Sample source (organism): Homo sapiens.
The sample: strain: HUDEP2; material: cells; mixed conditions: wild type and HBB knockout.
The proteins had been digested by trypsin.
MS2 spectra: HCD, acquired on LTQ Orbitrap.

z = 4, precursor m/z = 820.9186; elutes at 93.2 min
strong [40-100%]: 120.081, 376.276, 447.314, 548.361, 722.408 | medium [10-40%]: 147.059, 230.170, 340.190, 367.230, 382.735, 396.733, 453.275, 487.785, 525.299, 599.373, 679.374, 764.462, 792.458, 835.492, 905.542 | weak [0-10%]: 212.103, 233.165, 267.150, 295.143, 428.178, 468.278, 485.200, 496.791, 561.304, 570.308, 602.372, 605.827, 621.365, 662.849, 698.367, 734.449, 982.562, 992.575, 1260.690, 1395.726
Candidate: [+229.1629]-HTGPGILSM[+15.9949]ANAGPNTN[+0.9840]GSQFFIC[+71.0371]TAK[+229.1629]
Match probability: 0.70
Alternatives: [+229.1629]-HTGPGILSM[+15.9949]ANAGPN[+0.9840]TNGSQFFIC[+71.0371]TAK[+229.1629] (prob. 0.15); something else (prob. 0.15)
The fragments leave the site open.
Protein match: Peptidyl-prolyl cis-trans isomerase A (PPIA, P62937) | Location: 92-118 | Precursor neutral mass: 3279.645 Da
Labelled peaks for the first candidate:
m/z 120.08: imm(F)
m/z 212.10: internal-PN
m/z 230.17: intact tag
m/z 267.15: internal-FF-CO
m/z 295.14: internal-FF
m/z 340.19: b5++
m/z 367.23: b1
m/z 376.28: y1
m/z 396.73: b6++
m/z 428.18: internal-PNTN[+0.9840]
m/z 447.31: y2
m/z 453.28: b7++
m/z 468.28: b2
m/z 485.20: internal-PNTN[+0.9840]G
m/z 487.79: b8-H2O++
m/z 496.79: b8++
m/z 525.30: b3
m/z 548.36: y3
m/z 561.30: b9-H2O++
m/z 570.31: b9++
m/z 605.83: b10++
m/z 662.85: b11++
m/z 679.37: b5
m/z 698.37: b12++
m/z 722.41: y4
m/z 764.46: a6
m/z 792.46: b6
m/z 835.49: y5
m/z 905.54: b7
m/z 982.56: y6
m/z 992.58: b8
m/z 1260.69: b11-CH4SO
m/z 1395.73: b12